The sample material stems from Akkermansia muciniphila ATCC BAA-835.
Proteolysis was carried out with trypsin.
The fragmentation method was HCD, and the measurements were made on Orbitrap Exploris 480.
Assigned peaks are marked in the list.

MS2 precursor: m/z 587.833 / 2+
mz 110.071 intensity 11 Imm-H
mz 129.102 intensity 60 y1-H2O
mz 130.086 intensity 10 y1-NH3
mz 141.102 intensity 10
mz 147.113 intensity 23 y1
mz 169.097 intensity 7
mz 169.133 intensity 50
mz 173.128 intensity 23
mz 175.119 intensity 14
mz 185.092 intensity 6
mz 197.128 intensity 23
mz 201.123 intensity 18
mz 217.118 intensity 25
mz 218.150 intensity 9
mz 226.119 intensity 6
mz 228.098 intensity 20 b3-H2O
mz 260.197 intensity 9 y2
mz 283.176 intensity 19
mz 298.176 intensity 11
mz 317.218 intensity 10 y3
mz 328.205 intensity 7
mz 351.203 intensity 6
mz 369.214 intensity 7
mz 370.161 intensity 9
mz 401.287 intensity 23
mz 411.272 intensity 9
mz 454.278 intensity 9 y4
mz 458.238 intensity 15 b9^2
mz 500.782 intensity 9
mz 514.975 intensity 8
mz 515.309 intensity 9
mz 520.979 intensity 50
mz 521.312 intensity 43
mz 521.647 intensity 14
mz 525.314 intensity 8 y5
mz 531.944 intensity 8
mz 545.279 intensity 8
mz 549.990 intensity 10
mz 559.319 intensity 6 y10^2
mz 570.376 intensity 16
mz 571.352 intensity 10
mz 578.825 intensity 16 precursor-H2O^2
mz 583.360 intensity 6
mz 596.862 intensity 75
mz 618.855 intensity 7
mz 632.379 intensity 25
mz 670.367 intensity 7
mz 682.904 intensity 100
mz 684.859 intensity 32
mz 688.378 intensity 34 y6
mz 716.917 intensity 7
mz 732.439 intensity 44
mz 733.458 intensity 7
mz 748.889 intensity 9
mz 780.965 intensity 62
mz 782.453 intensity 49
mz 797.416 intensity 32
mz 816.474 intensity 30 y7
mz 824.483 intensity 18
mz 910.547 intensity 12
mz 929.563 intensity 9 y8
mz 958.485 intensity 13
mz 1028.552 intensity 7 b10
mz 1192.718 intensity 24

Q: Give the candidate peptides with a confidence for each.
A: GSTLKYAHGLK
Certainty: near certain, 99%

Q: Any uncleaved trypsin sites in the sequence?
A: 1 missed, following K5.